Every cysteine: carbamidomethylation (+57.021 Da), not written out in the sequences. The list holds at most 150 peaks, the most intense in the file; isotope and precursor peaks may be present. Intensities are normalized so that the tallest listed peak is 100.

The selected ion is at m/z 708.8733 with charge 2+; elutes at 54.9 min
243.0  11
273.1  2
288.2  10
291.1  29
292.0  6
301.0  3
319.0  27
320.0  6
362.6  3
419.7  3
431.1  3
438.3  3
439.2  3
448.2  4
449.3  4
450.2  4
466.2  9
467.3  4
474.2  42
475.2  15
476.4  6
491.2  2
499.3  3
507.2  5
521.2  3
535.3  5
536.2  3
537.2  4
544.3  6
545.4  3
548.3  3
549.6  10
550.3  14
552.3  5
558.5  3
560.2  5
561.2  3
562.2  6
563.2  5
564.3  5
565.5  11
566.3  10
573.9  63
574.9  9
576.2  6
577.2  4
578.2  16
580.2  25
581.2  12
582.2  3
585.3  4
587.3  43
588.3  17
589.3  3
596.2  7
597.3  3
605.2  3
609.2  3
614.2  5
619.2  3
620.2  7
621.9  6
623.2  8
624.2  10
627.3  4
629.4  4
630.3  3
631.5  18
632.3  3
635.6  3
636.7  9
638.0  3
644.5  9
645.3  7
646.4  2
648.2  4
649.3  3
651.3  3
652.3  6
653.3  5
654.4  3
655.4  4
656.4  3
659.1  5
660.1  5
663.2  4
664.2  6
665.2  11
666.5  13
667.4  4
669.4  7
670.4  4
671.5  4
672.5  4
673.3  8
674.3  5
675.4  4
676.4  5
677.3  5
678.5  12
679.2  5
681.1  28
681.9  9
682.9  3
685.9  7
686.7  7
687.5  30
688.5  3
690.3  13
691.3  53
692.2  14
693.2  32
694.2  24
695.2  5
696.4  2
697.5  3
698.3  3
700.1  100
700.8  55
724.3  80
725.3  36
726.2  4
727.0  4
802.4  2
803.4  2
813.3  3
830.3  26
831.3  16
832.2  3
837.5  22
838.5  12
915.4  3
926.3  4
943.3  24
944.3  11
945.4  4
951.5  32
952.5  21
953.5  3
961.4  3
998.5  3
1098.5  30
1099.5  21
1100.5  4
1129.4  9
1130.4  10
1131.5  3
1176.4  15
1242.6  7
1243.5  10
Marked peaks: y2 at 288.2, a2 at 291.1, b2-18 at 301.0, b2 at 319.0, b3 at 466.2, y3 at 474.2, y3 13C at 475.2, b4-18 at 562.2, b4 at 580.2, b4 13C at 581.2, y4 at 587.3, y4 13C at 588.3, y9^2+ at 631.5, a5 at 665.2, b5 at 693.2, precursor-18^2+ at 700.1, precursor-17^2+ at 700.8, y5 at 724.3, y5 13C at 725.3, b6-17 at 813.3, b6 at 830.3, b6 13C at 831.3, y6 at 837.5, y6 13C at 838.5, b7-17 at 926.3, b7 at 943.3, b7 13C at 944.3, y7 at 951.5, y7 13C at 952.5, y8 at 1098.5, y8 13C at 1099.5, b8 at 1129.4, b9 at 1242.6
Peptide call: (+26)-EYFNIHLWLR (0.65); else other (0.35)
Neutral mass: 1415.732 Da

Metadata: Instrument: Orbitrap Fusion ETD, CID. Fragment m/z values are accurate only to about 0.5. Source: synthetic peptides.